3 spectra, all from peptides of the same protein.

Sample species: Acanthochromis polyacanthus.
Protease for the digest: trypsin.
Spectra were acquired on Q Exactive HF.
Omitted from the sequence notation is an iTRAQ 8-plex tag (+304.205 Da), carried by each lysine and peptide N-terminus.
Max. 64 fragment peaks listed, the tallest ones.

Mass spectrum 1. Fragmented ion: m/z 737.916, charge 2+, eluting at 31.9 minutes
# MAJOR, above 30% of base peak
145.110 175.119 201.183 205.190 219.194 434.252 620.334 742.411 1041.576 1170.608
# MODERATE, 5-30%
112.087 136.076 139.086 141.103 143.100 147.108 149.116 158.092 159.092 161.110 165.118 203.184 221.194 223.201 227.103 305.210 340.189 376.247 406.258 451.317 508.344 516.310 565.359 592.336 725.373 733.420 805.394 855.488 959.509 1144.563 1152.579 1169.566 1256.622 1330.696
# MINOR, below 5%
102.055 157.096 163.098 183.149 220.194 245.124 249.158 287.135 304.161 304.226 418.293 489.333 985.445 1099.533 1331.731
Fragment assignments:
y1 +R: 175.119
y2 +E: 304.161
y4 +LV: 516.310
y6 +PE: 742.411
y7 +L: 855.488
y8 +W: 1041.576
b1 +E: 434.252
b2 +W: 620.334
b3 +L: 733.420
b5 +PE: 959.509
y1-NH3: 158.092
y2-NH3: 287.135
y6-NH3: 725.373
a1: 406.258
a2: 592.336
LPE internal: 340.189
E immonium: 102.055
R-NH3 immonium: 112.087
W immonium: 159.092
cleaved tag: 305.210
Rank 1: EWLPELVER
Posterior probability: 99%
Next best: none

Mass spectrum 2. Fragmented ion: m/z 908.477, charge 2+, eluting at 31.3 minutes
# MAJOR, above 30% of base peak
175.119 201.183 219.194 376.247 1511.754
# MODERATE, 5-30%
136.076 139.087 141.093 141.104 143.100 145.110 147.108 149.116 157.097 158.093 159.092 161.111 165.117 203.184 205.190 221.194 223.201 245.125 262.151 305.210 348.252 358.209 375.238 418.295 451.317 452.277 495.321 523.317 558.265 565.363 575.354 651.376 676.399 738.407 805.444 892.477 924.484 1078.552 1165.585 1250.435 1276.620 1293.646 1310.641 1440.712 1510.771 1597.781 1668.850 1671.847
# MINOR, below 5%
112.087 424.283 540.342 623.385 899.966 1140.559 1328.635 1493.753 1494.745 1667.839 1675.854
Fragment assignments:
y1 +R: 175.119
y2 +S: 262.151
y3 +L: 375.238
y5 +SI: 575.354
y6 +T: 676.399
y7 +E: 805.444
y8 +S: 892.477
y9 +W: 1078.552
y10 +S: 1165.585
y11 +Q: 1293.646
y12 +F: 1440.712
b1 +A: 376.247
b2 +F: 523.317
b3 +Q: 651.376
b4 +S: 738.407
b5 +W: 924.484
b7 +SE: 1140.559
b9 +TS: 1328.635
y1-NH3: 158.093
y2-NH3: 245.125
y3-NH3: 358.209
y11-NH3: 1276.620
b9-H2O: 1310.641
a1: 348.252
a2: 495.321
a3: 623.385
precursor-NH3 2+: 899.966
R-NH3 immonium: 112.087
W immonium: 159.092
Rank 1: AFQSWSETSILSR
Posterior probability: 99%
Next best: none

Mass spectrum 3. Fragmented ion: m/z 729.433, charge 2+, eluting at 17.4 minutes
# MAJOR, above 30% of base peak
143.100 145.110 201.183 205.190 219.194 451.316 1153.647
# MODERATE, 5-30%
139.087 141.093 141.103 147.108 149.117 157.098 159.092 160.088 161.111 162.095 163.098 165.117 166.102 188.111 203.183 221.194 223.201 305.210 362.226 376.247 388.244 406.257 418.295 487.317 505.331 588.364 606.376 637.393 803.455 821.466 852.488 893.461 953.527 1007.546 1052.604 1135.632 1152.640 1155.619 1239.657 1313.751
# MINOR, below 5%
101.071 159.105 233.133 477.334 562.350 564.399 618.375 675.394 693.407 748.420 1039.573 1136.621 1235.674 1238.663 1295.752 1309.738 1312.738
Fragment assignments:
y1 +K: 451.316
y2 +W: 637.393
y4 +SQ: 852.488
y5 +T: 953.527
y6 +V: 1052.604
b1 +T: 406.257
b2 +V: 505.331
b3 +T: 606.376
b4 +S: 693.407
b5 +Q: 821.466
b6 +W: 1007.546
b2-H2O: 487.317
b3-H2O: 588.364
b4-H2O: 675.394
b5-H2O: 803.455
a2: 477.334
Q immonium: 101.071
W immonium: 159.092
cleaved tag: 305.210
Rank 1: TVTSQWK
Posterior probability: 99%
Next best: none

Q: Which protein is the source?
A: Methylmalonate-semialdehyde/malonate-semialdehyde dehydrogenase [acylating], mitochondrial (ALDH6A1, A0A3Q1GPY9).

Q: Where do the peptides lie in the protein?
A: AFQSWSETSILSR (81-93), EWLPELVER (323-331), TVTSQWK (503-509).

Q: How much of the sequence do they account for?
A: 29/527 residues (6%).